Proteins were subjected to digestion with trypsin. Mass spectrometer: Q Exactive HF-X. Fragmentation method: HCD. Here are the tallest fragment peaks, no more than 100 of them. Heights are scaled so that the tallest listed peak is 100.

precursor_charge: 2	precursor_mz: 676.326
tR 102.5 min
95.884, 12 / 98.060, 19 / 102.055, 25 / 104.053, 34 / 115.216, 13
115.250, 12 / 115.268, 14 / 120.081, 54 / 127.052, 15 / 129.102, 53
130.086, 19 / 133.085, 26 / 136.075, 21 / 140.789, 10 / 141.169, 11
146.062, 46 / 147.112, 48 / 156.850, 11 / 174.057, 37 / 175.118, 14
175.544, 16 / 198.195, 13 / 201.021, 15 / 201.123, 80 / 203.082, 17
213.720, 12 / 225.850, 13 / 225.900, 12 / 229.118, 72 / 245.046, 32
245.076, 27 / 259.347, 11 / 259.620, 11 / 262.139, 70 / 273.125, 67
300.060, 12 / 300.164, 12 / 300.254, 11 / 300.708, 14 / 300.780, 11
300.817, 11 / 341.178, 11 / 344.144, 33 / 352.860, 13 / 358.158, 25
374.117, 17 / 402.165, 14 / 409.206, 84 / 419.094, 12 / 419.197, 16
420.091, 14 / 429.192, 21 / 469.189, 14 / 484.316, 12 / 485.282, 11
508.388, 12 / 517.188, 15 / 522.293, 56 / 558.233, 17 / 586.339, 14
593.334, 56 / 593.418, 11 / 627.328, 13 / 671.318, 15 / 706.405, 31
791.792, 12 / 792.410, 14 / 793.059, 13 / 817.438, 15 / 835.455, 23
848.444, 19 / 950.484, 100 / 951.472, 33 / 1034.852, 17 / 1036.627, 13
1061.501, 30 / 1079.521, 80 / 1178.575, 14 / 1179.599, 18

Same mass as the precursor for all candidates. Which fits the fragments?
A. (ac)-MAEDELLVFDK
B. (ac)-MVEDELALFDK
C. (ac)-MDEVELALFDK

Best fit: B

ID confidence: confident, 99%
Peak identities: 102.055 E immonium, 104.053 M immonium, 120.081 F immonium, 129.102 y1-H2O, 130.086 y1-NH3, 146.062 a1, 147.112 y1, 174.057 b1, 201.123 internal VE-CO, 229.118 internal VE, 245.076 internal ED, 262.139 y2, 273.125 b2, 344.144 internal VED, 358.158 internal DEL, 374.117 internal EDE, 402.165 b3, 409.206 y3, 429.192 internal DELA, 517.188 b4, 522.293 y4, 593.334 y5, 706.405 y6, 817.438 y7-H2O, 835.455 y7, 950.484 y8, 1061.501 y9-H2O, 1079.521 y9, 1178.575 y10